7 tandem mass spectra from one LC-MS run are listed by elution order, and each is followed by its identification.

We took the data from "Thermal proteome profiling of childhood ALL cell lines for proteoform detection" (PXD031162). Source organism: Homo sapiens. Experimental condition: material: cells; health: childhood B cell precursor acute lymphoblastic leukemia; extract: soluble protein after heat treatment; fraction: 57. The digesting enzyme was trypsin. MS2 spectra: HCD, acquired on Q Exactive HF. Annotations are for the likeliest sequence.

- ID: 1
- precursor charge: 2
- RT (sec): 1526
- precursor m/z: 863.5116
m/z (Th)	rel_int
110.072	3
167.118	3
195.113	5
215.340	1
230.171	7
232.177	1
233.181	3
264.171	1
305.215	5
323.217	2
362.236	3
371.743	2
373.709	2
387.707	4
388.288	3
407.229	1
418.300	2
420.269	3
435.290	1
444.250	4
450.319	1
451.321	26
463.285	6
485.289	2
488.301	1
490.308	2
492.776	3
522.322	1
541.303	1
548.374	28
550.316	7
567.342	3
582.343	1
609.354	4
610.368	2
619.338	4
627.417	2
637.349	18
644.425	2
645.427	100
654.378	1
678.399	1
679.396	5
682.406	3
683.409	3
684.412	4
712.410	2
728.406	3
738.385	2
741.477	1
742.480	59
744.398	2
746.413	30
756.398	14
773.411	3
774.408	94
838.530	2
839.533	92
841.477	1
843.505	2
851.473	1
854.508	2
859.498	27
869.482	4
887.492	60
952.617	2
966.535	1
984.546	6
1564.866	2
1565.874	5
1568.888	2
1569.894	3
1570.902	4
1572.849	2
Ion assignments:
451.32,y1 +K[+304.2071]
548.37,y2 +P
645.43,y3 +P
742.48,y4 +P
839.53,y5 +P
420.27,y5 2+
952.62,y6 +L
362.24,b1 +[+304.2071]-G
463.29,b2 +T
550.32,b3 +S
637.35,b4 +S
774.41,b5 +H
387.71,b5 2+
887.49,b6 +L
444.25,b6 2+
984.55,b7 +P
492.78,b7 2+
541.30,b8 2+ +P
627.42,y3-H2O
619.34,b4-H2O
756.40,b5-H2O
869.48,b6-H2O
966.54,b7-H2O
435.29,a2
522.32,a3
609.35,a4
746.41,a5
859.50,a6
854.51,precursor-H2O 2+
167.12,internal PP-CO
195.11,internal PP
110.07,imm H
305.22,tag ion
Best candidate: [+304.2071]-GTSSHLPPPPK[+304.2071]
Certainty: confident, 99%
Measured neutral mass: 1725.009 Da

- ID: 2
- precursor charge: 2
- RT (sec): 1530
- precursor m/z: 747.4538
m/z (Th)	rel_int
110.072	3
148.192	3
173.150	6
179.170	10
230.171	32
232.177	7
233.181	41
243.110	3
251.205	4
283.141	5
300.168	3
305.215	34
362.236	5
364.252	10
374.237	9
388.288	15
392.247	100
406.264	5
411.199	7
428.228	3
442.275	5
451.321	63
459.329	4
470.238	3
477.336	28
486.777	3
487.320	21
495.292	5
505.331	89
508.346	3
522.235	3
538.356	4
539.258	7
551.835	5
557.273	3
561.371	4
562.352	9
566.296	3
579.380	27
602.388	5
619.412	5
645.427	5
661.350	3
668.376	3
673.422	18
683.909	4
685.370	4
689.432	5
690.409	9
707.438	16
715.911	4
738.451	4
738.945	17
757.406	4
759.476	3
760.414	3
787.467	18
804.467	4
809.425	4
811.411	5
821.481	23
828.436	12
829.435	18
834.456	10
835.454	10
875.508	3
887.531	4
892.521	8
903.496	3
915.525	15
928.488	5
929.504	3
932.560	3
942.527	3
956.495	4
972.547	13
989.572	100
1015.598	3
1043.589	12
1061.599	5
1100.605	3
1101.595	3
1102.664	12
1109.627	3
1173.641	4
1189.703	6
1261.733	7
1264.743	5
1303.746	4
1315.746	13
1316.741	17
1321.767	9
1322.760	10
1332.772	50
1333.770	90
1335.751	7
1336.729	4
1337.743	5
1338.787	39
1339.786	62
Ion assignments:
451.32,y1 +K[+304.2071]
579.38,y2 +Q
707.44,y3 +Q
821.48,y4 +N
892.52,y5 +A
989.57,y6 +P
495.29,y6 2+
1102.66,y7 +L
551.84,y7 2+
392.25,b1 +[+304.2071]-S
505.33,b2 +L
602.39,b3 +P
673.42,b4 +A
787.47,b5 +N
915.53,b6 +Q
1043.59,b7 +Q
561.37,y2-H2O
562.35,y2-NH3
689.43,y3-H2O
690.41,y3-NH3
972.55,y6-NH3
486.78,y6-NH3 2+
487.32,b2-H2O
364.25,a1
477.34,a2
645.43,a4
759.48,a5
887.53,a6
738.45,precursor-H2O 2+
738.95,precursor-NH3 2+
243.11,internal NQ
283.14,internal PAN
411.20,internal PANQ
539.26,internal PANQQ
305.22,tag ion
Best candidate: [+304.2071]-SLPANQQK[+304.2071]
Certainty: confident, 99%
Measured neutral mass: 1492.893 Da

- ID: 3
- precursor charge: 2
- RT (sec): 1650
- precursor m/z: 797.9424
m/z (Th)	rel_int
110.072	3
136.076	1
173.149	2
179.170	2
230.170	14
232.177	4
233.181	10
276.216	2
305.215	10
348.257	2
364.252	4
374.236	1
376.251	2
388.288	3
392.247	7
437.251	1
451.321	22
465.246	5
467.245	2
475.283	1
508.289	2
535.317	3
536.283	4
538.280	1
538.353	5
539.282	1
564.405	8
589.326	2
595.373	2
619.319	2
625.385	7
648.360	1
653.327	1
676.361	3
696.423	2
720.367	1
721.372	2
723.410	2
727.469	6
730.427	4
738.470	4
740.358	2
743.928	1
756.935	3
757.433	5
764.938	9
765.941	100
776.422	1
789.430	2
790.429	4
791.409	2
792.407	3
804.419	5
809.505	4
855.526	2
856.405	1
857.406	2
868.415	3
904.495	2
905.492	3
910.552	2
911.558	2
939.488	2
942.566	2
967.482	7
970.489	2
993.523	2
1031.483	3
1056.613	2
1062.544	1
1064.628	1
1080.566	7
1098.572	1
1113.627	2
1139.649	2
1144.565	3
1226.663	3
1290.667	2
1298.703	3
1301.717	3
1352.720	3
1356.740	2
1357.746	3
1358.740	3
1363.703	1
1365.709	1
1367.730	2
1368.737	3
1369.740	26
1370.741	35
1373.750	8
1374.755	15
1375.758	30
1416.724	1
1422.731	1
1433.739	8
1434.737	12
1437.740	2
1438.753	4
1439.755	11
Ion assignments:
451.32,y1 +K[+304.2071]
564.41,y2 +L
727.47,y3 +Y
855.53,y4 +Q
942.57,y5 +S
392.25,b1 +[+304.2071]-S
539.28,b2 +M[+15.9949]
653.33,b3 +N
740.36,b4 +S
868.42,b5 +Q
1031.48,b6 +Y
1144.57,b7 +L
475.28,b2-CH4SO
589.33,b3-CH4SO
676.36,b4-CH4SO
804.42,b5-CH4SO
967.48,b6-CH4SO
1080.57,b7-CH4SO
364.25,a1
765.94,precursor-CH4SO 2+
789.43,precursor-NH3 2+
136.08,imm Y
305.22,tag ion
Best candidate: [+304.2071]-SM[+15.9949]NSQYLK[+304.2071]
Certainty: fairly confident, 90%
Measured neutral mass: 1593.870 Da

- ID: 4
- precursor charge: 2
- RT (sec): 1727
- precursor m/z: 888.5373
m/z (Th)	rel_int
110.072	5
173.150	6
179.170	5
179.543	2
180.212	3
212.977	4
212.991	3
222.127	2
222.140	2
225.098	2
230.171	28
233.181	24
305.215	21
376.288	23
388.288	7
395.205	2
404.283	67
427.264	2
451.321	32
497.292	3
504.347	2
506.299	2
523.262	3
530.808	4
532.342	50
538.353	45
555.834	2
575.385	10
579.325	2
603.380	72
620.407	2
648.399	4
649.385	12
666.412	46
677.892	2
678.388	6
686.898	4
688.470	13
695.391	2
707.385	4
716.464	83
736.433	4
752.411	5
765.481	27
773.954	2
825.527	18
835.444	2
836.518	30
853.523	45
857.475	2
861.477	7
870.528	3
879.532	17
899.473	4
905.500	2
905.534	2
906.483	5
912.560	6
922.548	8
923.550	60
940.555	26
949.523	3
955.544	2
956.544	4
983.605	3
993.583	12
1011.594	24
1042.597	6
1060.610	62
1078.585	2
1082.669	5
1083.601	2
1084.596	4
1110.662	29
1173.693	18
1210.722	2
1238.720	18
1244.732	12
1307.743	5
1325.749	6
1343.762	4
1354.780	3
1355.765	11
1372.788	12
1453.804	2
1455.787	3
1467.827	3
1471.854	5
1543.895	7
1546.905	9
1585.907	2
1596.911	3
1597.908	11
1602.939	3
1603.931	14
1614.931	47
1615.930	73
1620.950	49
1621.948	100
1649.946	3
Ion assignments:
451.32,y1 +K[+304.2071]
538.35,y2 +S
666.41,y3 +Q
765.48,y4 +V
836.52,y5 +A
923.55,y6 +S
1060.61,y7 +H
530.81,y7 2+
1173.69,y8 +L
1244.73,y9 +A
1372.79,y10 +Q
686.90,y10 2+
404.28,b1 +[+304.2071]-V
532.34,b2 +Q
603.38,b3 +A
716.46,b4 +L
853.52,b5 +H
427.26,b5 2+
940.56,b6 +S
1011.59,b7 +A
506.30,b7 2+
1110.66,b8 +V
555.83,b8 2+
1238.72,b9 +Q
1325.75,b10 +S
648.40,y3-H2O
649.39,y3-NH3
905.53,y6-H2O
1042.60,y7-H2O
1354.78,y10-H2O
1355.77,y10-NH3
677.89,y10-H2O 2+
678.39,y10-NH3 2+
922.55,b6-H2O
993.58,b7-H2O
497.29,b7-H2O 2+
1307.74,b10-H2O
376.29,a1
504.35,a2
575.39,a3
688.47,a4
825.53,a5
912.56,a6
1082.67,a8
1210.72,a9
879.53,precursor-H2O 2+
225.10,internal HS
395.21,internal HSAV
110.07,imm H
305.22,tag ion
Best candidate: [+304.2071]-VQALHSAVQSK[+304.2071]
Certainty: confident, 99%
Measured neutral mass: 1775.060 Da

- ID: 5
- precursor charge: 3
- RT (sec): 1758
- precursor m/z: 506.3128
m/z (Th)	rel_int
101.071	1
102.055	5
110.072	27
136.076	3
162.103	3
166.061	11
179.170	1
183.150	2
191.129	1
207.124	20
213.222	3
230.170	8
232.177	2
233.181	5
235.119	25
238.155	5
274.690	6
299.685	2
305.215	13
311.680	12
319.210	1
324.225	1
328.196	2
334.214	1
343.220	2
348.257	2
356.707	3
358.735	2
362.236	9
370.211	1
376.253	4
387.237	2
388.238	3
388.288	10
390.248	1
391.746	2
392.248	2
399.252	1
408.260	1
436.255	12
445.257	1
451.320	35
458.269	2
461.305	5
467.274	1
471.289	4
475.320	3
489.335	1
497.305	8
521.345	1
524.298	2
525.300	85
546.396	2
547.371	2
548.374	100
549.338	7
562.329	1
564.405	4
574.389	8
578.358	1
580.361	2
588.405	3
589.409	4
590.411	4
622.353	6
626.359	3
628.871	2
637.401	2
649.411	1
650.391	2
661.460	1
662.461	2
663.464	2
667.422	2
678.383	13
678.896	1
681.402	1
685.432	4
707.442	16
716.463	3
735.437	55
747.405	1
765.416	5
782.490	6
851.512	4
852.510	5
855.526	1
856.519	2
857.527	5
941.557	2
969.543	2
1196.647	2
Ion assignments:
451.32,y1 +K[+304.2071]
548.37,y2 +P
274.69,y2 2+
685.43,y3 +H
343.22,y3 2+
782.49,y4 +P
391.75,y4 2+
362.24,b1 +[+304.2071]-G
525.30,b2 +Y
622.35,b3 +P
735.44,b4 +L
969.54,b6 +PH
667.42,y3-H2O
497.31,a2
707.44,a4
941.56,a6
207.12,internal PH-CO
235.12,internal PH
445.26,internal PLPH
110.07,imm H
136.08,imm Y
305.22,tag ion
Best candidate: [+304.2071]-GYPLPHPK[+304.2071]
Certainty: confident, 99%
Measured neutral mass: 1515.917 Da

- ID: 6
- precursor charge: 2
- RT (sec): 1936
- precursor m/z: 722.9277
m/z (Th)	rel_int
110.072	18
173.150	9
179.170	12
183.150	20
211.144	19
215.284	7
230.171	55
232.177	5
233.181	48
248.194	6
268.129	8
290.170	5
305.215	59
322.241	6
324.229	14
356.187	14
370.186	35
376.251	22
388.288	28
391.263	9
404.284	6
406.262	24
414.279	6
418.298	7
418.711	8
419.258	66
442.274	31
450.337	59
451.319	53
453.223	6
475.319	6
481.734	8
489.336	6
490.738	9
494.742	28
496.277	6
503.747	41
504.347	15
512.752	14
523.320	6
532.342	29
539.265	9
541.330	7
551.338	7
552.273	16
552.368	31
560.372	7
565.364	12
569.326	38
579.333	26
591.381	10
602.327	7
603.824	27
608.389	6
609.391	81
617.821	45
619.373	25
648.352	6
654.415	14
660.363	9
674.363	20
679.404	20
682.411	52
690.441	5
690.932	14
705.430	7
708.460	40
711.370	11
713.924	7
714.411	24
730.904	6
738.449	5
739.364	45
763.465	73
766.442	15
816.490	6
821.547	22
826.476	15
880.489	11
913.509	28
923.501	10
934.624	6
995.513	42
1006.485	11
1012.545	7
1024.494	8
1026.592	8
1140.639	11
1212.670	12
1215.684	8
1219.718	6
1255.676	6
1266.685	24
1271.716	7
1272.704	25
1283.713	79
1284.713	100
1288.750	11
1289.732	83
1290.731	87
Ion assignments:
451.32,y1 +K[+304.2071]
565.36,y2 +N
913.51,y5 +FSN
418.30,b1 +[+304.2071]-I
532.34,b2 +N
679.40,b3 +F
766.44,b4 +S
880.49,b5 +N
504.35,a2
738.45,a4
713.92,precursor-H2O 2+
714.41,precursor-NH3 2+
305.22,tag ion
Best candidate: [+304.2071]-INFSNNK[+304.2071]
Certainty: fairly confident, 90%
Measured neutral mass: 1443.841 Da

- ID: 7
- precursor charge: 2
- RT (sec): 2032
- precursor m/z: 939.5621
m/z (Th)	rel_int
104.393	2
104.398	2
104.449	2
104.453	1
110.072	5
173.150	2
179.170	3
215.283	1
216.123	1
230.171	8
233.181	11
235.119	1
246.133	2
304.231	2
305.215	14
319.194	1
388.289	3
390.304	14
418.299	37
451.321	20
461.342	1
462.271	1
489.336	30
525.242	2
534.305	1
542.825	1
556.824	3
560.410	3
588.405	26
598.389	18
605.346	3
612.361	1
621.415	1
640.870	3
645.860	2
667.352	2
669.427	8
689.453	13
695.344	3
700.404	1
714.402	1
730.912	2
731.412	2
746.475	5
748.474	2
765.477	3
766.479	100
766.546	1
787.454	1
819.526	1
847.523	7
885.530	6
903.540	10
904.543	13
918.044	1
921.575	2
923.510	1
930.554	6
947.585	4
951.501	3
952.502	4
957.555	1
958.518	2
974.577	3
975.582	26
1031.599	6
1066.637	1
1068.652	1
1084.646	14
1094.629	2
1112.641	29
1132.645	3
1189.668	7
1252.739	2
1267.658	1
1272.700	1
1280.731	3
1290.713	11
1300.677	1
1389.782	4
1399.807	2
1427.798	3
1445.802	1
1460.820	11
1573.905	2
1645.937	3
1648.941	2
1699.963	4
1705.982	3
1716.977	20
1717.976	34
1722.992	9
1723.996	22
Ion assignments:
451.32,y1 +K[+304.2071]
598.39,y2 +F
669.43,y3 +A
766.48,y4 +P
903.54,y5 +H
974.58,y6 +A
1031.60,y7 +G
1132.65,y8 +T
1189.67,y9 +G
1290.71,y10 +T
645.86,y10 2+
1389.78,y11 +V
1460.82,y12 +A
730.91,y12 2+
418.30,b1 +[+304.2071]-I
489.34,b2 +A
588.41,b3 +V
689.45,b4 +T
746.48,b5 +G
847.52,b6 +T
904.54,b7 +G
975.58,b8 +A
1112.64,b9 +H
556.82,b9 2+
605.35,b10 2+ +P
1280.73,b11 +A
640.87,b11 2+
1427.80,b12 +F
714.40,b12 2+
748.47,y4-H2O
1272.70,y10-H2O
1094.63,b9-H2O
390.30,a1
461.34,a2
560.41,a3
819.53,a6
947.59,a8
1084.65,a9
1252.74,a11
1399.81,a12
930.55,precursor-H2O 2+
235.12,internal HP
110.07,imm H
305.22,tag ion
731.41,y12 2+ isotope
Best candidate: [+304.2071]-IAVTGTGAHPAFK[+304.2071]
Certainty: confident, 99%
Measured neutral mass: 1877.110 Da